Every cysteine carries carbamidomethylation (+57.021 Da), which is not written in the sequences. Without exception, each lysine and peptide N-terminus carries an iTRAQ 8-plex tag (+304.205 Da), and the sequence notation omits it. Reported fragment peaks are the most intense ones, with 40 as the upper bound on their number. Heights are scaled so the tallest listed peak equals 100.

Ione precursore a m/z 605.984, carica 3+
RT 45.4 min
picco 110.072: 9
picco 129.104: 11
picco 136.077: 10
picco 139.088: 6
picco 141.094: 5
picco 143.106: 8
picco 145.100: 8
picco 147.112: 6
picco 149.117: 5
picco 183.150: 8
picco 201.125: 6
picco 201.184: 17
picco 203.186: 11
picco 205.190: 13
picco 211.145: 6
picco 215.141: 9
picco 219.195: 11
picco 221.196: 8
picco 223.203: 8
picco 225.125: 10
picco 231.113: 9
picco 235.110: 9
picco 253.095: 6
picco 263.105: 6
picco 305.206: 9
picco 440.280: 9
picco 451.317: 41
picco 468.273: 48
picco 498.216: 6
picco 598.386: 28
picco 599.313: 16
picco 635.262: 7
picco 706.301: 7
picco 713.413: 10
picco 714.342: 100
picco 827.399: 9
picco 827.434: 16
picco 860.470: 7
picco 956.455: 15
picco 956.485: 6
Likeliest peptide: YMDIEFDFK
Confidence: 99%
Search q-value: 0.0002
Observed mass: 1814.930 Da
Assigned peaks:
| m/z | ion |
|---|---|
| 451.317 | y1 |
| 598.386 | y2 |
| 713.413 | y3 |
| 860.470 | y4 |
| 468.273 | b1 |
| 599.313 | b2 |
| 714.342 | b3 |
| 827.434 | b4 |
| 956.485 | b5 |
| 440.280 | a1 |
| 136.077 | Imm-Y |

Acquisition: The sample was obtained from Felis catus. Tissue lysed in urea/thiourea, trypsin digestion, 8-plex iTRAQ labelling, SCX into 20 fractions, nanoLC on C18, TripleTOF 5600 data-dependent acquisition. Sample details: time: 7 days post-infection. Digestion protease: trypsin. Spectra were acquired on TripleTOF 5600.